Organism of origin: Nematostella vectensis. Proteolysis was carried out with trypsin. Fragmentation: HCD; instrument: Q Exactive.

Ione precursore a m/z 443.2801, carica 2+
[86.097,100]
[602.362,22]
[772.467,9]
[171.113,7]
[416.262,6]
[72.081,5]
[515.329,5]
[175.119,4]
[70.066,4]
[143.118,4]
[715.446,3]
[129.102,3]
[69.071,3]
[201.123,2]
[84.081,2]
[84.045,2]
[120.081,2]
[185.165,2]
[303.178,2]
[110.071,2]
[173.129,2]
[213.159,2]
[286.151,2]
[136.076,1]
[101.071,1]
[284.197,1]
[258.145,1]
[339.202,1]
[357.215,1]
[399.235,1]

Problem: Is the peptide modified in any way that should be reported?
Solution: Modifications to report: none.

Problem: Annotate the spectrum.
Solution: 175.119 -> y1 +R, 303.178 -> y2 +Q, 416.262 -> y3 +I, 515.329 -> y4 +V, 602.362 -> y5 +S, 715.446 -> y6 +I, 772.467 -> y7 +G, 171.113 -> b2 +IG, 284.197 -> b3 +I, 286.151 -> y2-NH3, 399.235 -> y3-NH3, 143.118 -> a2, 173.129 -> int IS-CO, 185.165 -> int VI-CO, 201.123 -> int IS, 213.159 -> int VI, 258.145 -> int GIS, 357.215 -> int GISV, 72.081 -> imm(V), 84.045 -> imm(Q-NH3), 86.097 -> imm(L/I), 101.071 -> imm(Q)

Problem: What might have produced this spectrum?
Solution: {"IGISVIQR": "99%"}

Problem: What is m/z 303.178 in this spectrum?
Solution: The peak at m/z 303.178 is assigned to y2, which represents the last 2 residues (QR), charge 1+.

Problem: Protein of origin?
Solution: Myosin motor domain-containing protein (NEMVEDRAFT_v1g60683, A7RUF8), residues 91 to 98.